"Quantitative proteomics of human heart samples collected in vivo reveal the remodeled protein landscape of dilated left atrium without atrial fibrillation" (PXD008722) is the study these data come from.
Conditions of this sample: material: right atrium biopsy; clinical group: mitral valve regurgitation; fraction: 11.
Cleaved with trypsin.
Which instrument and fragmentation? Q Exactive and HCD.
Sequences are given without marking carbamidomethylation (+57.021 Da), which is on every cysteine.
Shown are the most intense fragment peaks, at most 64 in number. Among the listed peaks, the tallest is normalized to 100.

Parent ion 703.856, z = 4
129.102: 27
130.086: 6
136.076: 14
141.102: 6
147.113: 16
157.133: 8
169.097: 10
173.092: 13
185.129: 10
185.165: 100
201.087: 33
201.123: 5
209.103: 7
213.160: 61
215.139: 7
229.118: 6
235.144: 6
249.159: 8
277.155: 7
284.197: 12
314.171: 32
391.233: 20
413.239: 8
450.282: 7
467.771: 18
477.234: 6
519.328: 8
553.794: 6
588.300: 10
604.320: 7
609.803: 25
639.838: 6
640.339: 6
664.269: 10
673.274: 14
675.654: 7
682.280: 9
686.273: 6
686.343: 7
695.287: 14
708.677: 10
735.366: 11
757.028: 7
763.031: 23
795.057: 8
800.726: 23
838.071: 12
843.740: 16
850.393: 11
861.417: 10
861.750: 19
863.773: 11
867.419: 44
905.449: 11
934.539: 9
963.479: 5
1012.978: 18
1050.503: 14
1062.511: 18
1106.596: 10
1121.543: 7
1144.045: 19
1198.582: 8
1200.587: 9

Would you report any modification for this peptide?
No modifications to list.

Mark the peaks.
{"y1-H2O": 129.102, "y1-NH3": 130.086, "imm. Y": 136.076, "y1": 147.113, "int. LA-CO": 157.133, "int. AT": 173.092, "int. LA": 185.129, "a2": 185.165, "int. AE": 201.087, "b2": 213.160, "y2-NH3": 277.155, "b3": 284.197, "int. LAE": 314.171, "y3": 391.233, "b4": 413.239, "y8^2+": 467.771, "int. AELY": 477.234, "y4": 519.328, "y10^2+": 553.794, "y11^2+": 604.320, "y12^2+": 639.838, "y12^2+ isotope": 640.339, "y19^3+": 675.654, "y20^3+": 708.677, "y21^3+": 763.031, "y22^3+": 800.726, "y23^3+": 843.740, "y24^3+": 867.419, "y8": 934.539, "y19^2+": 1012.978, "y20^2+": 1062.511, "y21^2+": 1144.045, "y22^2+": 1200.587}

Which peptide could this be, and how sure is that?
VLAELYVSDREGSDATGDGTKEKPFK
Conf.: 0.99